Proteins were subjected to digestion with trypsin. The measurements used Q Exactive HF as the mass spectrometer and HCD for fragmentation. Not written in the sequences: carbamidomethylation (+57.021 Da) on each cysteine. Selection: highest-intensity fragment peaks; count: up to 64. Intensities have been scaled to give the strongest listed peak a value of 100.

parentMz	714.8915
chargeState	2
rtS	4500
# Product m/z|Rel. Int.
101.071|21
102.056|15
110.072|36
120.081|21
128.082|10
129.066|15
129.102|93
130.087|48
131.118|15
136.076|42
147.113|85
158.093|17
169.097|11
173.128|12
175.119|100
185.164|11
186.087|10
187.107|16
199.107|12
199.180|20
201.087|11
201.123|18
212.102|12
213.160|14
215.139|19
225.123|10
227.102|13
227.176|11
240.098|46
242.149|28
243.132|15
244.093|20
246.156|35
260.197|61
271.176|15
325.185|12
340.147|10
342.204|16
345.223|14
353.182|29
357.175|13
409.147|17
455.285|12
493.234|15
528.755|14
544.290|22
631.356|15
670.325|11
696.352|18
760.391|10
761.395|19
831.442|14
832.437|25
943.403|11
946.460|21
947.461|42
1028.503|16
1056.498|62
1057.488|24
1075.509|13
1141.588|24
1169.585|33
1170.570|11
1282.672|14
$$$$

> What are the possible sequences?
ILDERDENAILK (0.98)

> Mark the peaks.
Imm-E	102.056
y1-18	129.102
y1-17	130.087
y1	147.113
a2	199.180
b2	227.176
y2	260.197
b3	342.204
b8^2+	493.234
b9^2+	528.755
y9^2+	544.290
a9	1028.503
b9	1056.498
a10	1141.588
b10	1169.585
b11	1282.672

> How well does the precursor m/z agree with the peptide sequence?
Computed m/z 714.8883, giving +4.5 ppm error.